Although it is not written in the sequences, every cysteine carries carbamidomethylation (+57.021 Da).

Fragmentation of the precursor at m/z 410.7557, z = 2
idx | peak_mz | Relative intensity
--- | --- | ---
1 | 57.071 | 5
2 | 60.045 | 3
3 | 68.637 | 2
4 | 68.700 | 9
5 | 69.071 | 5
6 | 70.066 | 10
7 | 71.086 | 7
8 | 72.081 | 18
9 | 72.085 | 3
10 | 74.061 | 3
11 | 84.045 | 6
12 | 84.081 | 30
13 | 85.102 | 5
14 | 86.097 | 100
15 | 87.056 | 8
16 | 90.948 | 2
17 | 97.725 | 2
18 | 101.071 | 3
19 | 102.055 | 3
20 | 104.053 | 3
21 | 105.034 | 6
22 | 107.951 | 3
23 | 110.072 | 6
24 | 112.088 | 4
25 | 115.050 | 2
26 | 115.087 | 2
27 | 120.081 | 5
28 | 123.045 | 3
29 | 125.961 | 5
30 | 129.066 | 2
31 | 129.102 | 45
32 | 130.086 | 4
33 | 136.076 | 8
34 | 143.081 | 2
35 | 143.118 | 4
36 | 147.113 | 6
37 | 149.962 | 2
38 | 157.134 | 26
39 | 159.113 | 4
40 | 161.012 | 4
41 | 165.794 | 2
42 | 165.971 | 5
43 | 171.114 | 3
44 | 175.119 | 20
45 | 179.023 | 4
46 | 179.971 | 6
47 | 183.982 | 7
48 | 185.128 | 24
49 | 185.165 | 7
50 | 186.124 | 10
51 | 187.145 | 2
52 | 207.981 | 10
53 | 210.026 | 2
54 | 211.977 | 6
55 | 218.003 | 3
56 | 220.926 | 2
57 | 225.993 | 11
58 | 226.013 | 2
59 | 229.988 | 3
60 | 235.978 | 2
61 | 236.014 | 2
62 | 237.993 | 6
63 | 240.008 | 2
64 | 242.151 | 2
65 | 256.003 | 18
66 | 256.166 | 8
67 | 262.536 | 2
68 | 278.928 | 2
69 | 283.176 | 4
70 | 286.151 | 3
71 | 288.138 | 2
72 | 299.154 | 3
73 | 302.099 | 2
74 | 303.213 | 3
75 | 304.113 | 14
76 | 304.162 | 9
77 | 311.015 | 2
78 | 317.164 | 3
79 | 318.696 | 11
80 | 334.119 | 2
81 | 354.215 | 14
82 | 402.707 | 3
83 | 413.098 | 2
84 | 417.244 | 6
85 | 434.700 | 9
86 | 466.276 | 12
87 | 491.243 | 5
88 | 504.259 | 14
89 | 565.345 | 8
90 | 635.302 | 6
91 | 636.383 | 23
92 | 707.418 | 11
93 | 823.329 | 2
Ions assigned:
86.097,immonium L/I
84.081,immonium K-NH3
157.134,a2
185.128,b2
636.383,y5
175.119,y1
72.081,immonium V
354.215,y6(2+)
466.276,y3
318.696,y5(2+)
707.418,y6
256.166,b3
136.076,immonium Y
565.345,y4
283.176,y4(2+)
143.118,internal AV-CO
112.088,immonium R-NH3
171.114,internal AV
303.213,y2
143.081,internal AA
115.087,internal AA-CO
242.151,internal AAV
What it could be:
* IAAVYKR [confident, 98%]
Theoretical neutral mass: 819.4967 Da; Precursor mass error: +0.2 ppm; Neutral mass: 819.497 Da

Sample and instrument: The origin of the sample is Arabidopsis thaliana. Anti-myc or anti-GFP magnetic bead IP from flower extracts, formaldehyde crosslinking in some; trypsin digestion; nanoLC-MS/MS on Q Exactive+ or TripleTOF 5600; spectral count quantification. Digestion protease: trypsin.